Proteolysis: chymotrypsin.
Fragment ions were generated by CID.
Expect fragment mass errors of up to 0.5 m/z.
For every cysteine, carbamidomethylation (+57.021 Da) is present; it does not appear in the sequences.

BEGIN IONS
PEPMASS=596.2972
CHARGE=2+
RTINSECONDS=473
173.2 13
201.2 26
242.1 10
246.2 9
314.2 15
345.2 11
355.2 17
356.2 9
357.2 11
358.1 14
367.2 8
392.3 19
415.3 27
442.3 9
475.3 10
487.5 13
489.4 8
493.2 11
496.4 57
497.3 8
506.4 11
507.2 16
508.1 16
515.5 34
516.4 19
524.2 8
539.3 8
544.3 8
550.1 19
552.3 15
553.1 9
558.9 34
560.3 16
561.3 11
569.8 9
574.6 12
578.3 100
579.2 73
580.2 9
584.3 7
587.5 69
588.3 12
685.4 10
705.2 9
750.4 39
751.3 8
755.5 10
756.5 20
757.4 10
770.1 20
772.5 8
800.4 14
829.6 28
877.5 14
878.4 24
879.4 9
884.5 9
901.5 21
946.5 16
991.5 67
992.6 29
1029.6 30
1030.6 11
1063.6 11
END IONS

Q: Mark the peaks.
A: y4 (392.3); y5 (507.2); y7 (750.4); y8 (878.4); y9 (991.5); y9++ (496.4); b2 (201.2); b3 (314.2); b4 (442.3); b6 (685.4); b7 (800.4); b8 (901.5); b9 (1029.6); b9++ (515.5); b10++ (558.9); y5-H2O (489.4); b5-NH3 (539.3); b8-NH3 (884.5); a2 (173.2); a7 (772.5); precursor-H2O++ (587.5); y7 isotope (751.3); y8 isotope (879.4); y9 isotope (992.6); b9 isotope (1030.6)

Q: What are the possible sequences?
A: TVLQNEDTKSG, very high

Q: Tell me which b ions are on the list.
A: b2, b3, b4, b6, b7, b8, b9 and b10.